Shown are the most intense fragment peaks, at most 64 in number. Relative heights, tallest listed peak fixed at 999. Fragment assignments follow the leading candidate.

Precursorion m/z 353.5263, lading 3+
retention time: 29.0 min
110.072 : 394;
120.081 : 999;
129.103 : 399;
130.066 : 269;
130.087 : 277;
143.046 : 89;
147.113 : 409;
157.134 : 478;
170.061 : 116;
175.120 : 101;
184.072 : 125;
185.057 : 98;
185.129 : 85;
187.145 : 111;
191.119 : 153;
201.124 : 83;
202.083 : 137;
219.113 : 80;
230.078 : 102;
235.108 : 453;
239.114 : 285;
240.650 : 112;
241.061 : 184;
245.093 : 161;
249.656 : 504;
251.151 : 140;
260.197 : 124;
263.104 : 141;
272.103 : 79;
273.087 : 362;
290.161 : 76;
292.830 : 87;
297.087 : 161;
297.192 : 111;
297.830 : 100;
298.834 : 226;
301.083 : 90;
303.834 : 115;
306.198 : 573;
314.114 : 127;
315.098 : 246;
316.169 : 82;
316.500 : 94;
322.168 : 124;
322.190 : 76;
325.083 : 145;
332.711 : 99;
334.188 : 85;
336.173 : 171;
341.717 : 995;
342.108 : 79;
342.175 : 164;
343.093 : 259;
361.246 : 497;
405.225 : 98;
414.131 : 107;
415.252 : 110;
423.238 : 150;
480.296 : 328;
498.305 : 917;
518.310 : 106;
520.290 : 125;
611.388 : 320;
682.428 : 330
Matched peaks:
y1 147.113
y2 260.197
y3 361.246
y4 498.305
y4^2+ 249.656
y5 611.388
y5^2+ 306.198
y6 682.428
y6^2+ 341.717
y7^2+ 415.252
b2 230.078
y1-H2O 129.103
y1-NH3 130.087
y4-H2O 480.296
y4-H2O^2+ 240.650
y5-H2O^2+ 297.192
y6-H2O^2+ 332.711
a2 202.083
internal AI-CO 157.134
internal AI 185.129
internal FA-CO 191.119
internal FA 219.113
internal DF-CO 235.108
internal HT 239.114
internal IH 251.151
internal DF 263.104
internal AIH 322.190
internal AIHT 423.238
imm. H 110.072
imm. F 120.081
Rank 1: NDFAIHTLK, 0.99
Modified residues: none; Chemical formula: C48H75N13O14; Calculated monoisotopic mass: 1057.5556 Da; Bonds covered: 7 of 8; Protein: T-cell immunomodulatory protein (ITFG1, Q8TB96); Position in protein: 422-430; Organism: Homo sapiens; Order not fixed by the main ion series: N1-D2

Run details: Biological source: Homo sapiens. Enzymatic digestion was performed using trypsin. Fragmentation was carried out by HCD.